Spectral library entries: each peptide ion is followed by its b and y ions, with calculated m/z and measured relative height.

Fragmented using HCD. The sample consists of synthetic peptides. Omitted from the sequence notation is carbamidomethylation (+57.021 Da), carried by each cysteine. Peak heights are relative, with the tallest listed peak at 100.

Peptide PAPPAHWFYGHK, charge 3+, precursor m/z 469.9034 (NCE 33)
147.113 Th, 79 y1
169.097 Th, 76 b2
266.150 Th, 30 b3
284.172 Th, 26 y2
286.153 Th, 7 b6^2+
326.166 Th, 7 y5^2+
341.193 Th, 18 y3
434.240 Th, 19 b5
487.735 Th, 25 y7^2+
504.257 Th, 25 y4
523.254 Th, 8 y8^2+
562.769 Th, 17 b10^2+
571.299 Th, 16 b6
571.780 Th, 41 y9^2+
620.307 Th, 100 y10^2+
651.325 Th, 37 y5
655.825 Th, 9 y11^2+
837.404 Th, 33 y6
974.463 Th, 11 y7
1045.500 Th, 7 y8
1142.553 Th, 21 y9

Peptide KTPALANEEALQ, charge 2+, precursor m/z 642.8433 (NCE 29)
147.076 Th, 100 y1
230.150 Th, 8 b2
260.160 Th, 36 y2
327.203 Th, 1 b3
331.198 Th, 4 y3
398.240 Th, 3 b4
413.227 Th, 2 b8^2+
460.240 Th, 2 y4
477.748 Th, 8 b9^2+
511.324 Th, 8 b5
513.267 Th, 7 b10^2+
569.809 Th, 2 b11^2+
582.361 Th, 5 b6
589.283 Th, 1 y5
696.404 Th, 2 b7
703.326 Th, 1 y6
774.363 Th, 1 y7
825.446 Th, 5 b8
887.447 Th, 1 y8
954.489 Th, 10 b9
1025.526 Th, 39 b10
1055.537 Th, 4 y10
1138.610 Th, 26 b11
1156.584 Th, 1 y11

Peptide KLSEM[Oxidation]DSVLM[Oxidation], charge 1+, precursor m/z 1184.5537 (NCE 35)
166.053 Th, 28 y1
242.186 Th, 9 b2
279.137 Th, 61 y2
329.218 Th, 14 b3
458.261 Th, 36 b4
605.296 Th, 20 b5
720.323 Th, 71 b6
727.300 Th, 9 y6
807.355 Th, 40 b7
906.424 Th, 100 b8
1019.508 Th, 72 b9

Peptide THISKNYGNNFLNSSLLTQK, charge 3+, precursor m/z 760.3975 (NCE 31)
147.113 Th, 10 y1
239.114 Th, 100 b2
275.171 Th, 11 y2
352.198 Th, 39 b3
376.219 Th, 44 y3
439.230 Th, 9 b4
489.303 Th, 18 y4
508.251 Th, 10 b9^2+
565.273 Th, 20 b10^2+
602.387 Th, 9 y5
638.807 Th, 13 b11^2+
681.368 Th, 8 b6
689.419 Th, 16 y6
695.349 Th, 3 b12^2+
776.451 Th, 33 y7
839.403 Th, 4 b15^2+
844.431 Th, 4 b7
890.494 Th, 69 y8
901.453 Th, 9 b8
964.497 Th, 7 y17^2+
1003.578 Th, 44 y9
1015.496 Th, 9 b9
1021.039 Th, 12 y18^2+
1129.538 Th, 8 b10
1150.647 Th, 14 y10
1276.607 Th, 3 b11
1435.754 Th, 4 y13